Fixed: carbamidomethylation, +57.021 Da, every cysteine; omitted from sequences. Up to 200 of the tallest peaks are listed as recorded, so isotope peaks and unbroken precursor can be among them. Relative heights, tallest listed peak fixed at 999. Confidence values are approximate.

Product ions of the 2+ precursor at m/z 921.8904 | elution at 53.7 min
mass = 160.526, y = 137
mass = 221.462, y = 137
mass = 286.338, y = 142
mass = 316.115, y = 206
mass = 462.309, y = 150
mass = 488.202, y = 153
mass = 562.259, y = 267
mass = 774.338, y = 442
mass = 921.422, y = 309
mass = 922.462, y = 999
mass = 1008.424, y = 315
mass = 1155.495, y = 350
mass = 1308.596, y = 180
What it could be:
1) TADEAAEFSFPDGDQSR (prob. 0.90)
Formula: C77H111N21O32; Precursor error: -2.3 ppm; Explained intensity: 46%; Bonds covered: 5 of 16; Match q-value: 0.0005; Protein: Elongation factor Tu (ASPBRDRAFT_122169, A0A1L9UQ07); Location: 378-394; Taxon: Aspergillus brasiliensis; Measured neutral mass: 1841.766 Da; Stretches of unproven order: T1-A5, A6-E7, S9-F10, P11-D12, G13-R17
What each peak is: 316.12 internal-ADE; 488.20 b(5); 562.26 y(5); 774.34 y(7); 1008.42 y(9); 1155.50 y(10)

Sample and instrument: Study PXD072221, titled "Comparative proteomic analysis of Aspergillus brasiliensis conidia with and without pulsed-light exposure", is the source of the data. This sample is of Aspergillus brasiliensis CBS 101740 origin. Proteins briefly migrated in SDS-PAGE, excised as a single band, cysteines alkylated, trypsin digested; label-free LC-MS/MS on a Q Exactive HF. Sample conditions: strain: CBS 101740; material: conidia; treatment: pulsed light; dose: 1.24 J/cm2. The peptides result from digestion with trypsin. For these measurements the instrument was Q Exactive HF.